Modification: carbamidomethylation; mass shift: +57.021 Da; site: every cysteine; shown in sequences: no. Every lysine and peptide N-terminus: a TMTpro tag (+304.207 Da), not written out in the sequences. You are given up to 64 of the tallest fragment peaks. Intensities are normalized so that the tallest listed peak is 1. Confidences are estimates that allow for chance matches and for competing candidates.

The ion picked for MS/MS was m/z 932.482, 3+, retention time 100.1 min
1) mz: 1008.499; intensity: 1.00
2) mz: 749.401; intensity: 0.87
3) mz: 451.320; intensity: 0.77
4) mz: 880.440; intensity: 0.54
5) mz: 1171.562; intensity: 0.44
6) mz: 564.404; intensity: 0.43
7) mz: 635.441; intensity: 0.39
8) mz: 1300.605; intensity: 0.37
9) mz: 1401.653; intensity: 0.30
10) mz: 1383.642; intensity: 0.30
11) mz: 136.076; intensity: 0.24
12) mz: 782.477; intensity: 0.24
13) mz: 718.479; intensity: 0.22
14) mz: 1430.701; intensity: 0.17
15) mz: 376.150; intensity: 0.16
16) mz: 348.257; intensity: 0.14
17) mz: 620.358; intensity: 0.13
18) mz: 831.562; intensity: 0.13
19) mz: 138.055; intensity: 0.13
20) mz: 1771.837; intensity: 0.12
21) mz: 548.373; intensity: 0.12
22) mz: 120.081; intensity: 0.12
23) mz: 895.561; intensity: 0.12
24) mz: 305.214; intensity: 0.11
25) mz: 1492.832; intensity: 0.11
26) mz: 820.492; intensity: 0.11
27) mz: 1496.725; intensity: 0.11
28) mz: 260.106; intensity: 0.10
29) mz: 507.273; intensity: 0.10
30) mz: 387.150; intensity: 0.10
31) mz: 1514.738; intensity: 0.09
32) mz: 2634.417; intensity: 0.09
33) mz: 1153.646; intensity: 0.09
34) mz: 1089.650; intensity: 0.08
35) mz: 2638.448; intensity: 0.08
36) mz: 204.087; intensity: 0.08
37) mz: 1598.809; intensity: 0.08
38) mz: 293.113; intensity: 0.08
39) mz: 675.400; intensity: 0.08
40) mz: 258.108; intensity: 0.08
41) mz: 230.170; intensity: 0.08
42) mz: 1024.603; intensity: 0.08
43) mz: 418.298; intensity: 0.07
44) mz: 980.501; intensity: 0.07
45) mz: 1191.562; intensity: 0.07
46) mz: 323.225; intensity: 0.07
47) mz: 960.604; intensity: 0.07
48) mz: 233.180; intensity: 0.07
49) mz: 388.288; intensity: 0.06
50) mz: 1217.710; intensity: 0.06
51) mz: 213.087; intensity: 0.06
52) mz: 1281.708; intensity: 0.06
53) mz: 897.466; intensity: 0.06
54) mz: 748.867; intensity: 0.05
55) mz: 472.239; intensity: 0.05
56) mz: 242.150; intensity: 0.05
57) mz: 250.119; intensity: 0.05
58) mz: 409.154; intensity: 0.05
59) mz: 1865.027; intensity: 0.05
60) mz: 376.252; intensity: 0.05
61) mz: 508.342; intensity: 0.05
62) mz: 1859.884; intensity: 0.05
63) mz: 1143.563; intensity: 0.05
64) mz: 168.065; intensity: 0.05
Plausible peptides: {"SDLEMQYETLQEELM[Oxidation]ALK": 0.99}
Modified residues: oxidation on M15
Intensity explained: 77%
Backbone bonds with an ion: 16 of 17
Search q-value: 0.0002
Protein match: Keratin, type I cytoskeletal 9 (KRT9, P35527)
Measured neutral mass: 2794.424 Da
Explained peaks:
1) mz: 1008.499; intensity: 1.00; ann: b6
2) mz: 749.401; intensity: 0.87; ann: b4
3) mz: 451.320; intensity: 0.77; ann: y1
4) mz: 880.440; intensity: 0.54; ann: b5
5) mz: 1171.562; intensity: 0.44; ann: b7
6) mz: 564.404; intensity: 0.43; ann: y2
7) mz: 635.441; intensity: 0.39; ann: y3
8) mz: 1300.605; intensity: 0.37; ann: b8
9) mz: 1401.653; intensity: 0.30; ann: b9
10) mz: 1383.642; intensity: 0.30; ann: b9-H2O
11) mz: 136.076; intensity: 0.24; ann: immonium Y
12) mz: 782.477; intensity: 0.24; ann: y4
13) mz: 718.479; intensity: 0.22; ann: y4-CH4SO
14) mz: 1430.701; intensity: 0.17; ann: ?
15) mz: 376.150; intensity: 0.16; ann: ?
16) mz: 348.257; intensity: 0.14; ann: ?
17) mz: 620.358; intensity: 0.13; ann: b3
18) mz: 831.562; intensity: 0.13; ann: y5-CH4SO
19) mz: 138.055; intensity: 0.13; ann: ?
20) mz: 1771.837; intensity: 0.12; ann: b12
21) mz: 548.373; intensity: 0.12; ann: ?
22) mz: 120.081; intensity: 0.12; ann: ?
23) mz: 895.561; intensity: 0.12; ann: y5
24) mz: 305.214; intensity: 0.11; ann: tag ion
25) mz: 1492.832; intensity: 0.11; ann: ?
26) mz: 820.492; intensity: 0.11; ann: ?
27) mz: 1496.725; intensity: 0.11; ann: b10-H2O
28) mz: 260.106; intensity: 0.10; ann: int. MQ
29) mz: 507.273; intensity: 0.10; ann: b2
30) mz: 387.150; intensity: 0.10; ann: int. QEE
31) mz: 1514.738; intensity: 0.09; ann: b10
32) mz: 2634.417; intensity: 0.09; ann: ?
33) mz: 1153.646; intensity: 0.09; ann: y7
34) mz: 1089.650; intensity: 0.08; ann: y7-CH4SO
35) mz: 2638.448; intensity: 0.08; ann: ?
36) mz: 204.087; intensity: 0.08; ann: ?
37) mz: 1598.809; intensity: 0.08; ann: ?
38) mz: 293.113; intensity: 0.08; ann: int. YE
39) mz: 675.400; intensity: 0.08; ann: ?
40) mz: 258.108; intensity: 0.08; ann: int. QE
41) mz: 230.170; intensity: 0.08; ann: ?
42) mz: 1024.603; intensity: 0.08; ann: y6
43) mz: 418.298; intensity: 0.07; ann: ?
44) mz: 980.501; intensity: 0.07; ann: a6
45) mz: 1191.562; intensity: 0.07; ann: ?
46) mz: 323.225; intensity: 0.07; ann: ?
47) mz: 960.604; intensity: 0.07; ann: y6-CH4SO
48) mz: 233.180; intensity: 0.07; ann: ?
49) mz: 388.288; intensity: 0.06; ann: ?
50) mz: 1217.710; intensity: 0.06; ann: y8-CH4SO
51) mz: 213.087; intensity: 0.06; ann: ?
52) mz: 1281.708; intensity: 0.06; ann: y8
53) mz: 897.466; intensity: 0.06; ann: ?
54) mz: 748.867; intensity: 0.05; ann: ?
55) mz: 472.239; intensity: 0.05; ann: int. ETLQ
56) mz: 242.150; intensity: 0.05; ann: int. LQ
57) mz: 250.119; intensity: 0.05; ann: ?
58) mz: 409.154; intensity: 0.05; ann: ?
59) mz: 1865.027; intensity: 0.05; ann: ?
60) mz: 376.252; intensity: 0.05; ann: ?
61) mz: 508.342; intensity: 0.05; ann: ?
62) mz: 1859.884; intensity: 0.05; ann: ?
63) mz: 1143.563; intensity: 0.05; ann: a7
64) mz: 168.065; intensity: 0.05; ann: ?

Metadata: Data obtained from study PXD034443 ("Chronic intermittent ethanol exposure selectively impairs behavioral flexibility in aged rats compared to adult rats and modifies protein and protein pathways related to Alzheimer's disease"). Taxon: Rattus norvegicus. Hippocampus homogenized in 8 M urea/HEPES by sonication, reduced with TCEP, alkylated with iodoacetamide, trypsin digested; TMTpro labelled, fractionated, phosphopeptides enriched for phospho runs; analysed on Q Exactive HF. Recorded for this sample: material: hippocampus; time: aged (70 weeks old at start); tmt mix: ethanol gavage and water gavage rats; fraction: 20. The enzyme used for digestion was trypsin. Spectra from Q Exactive HF.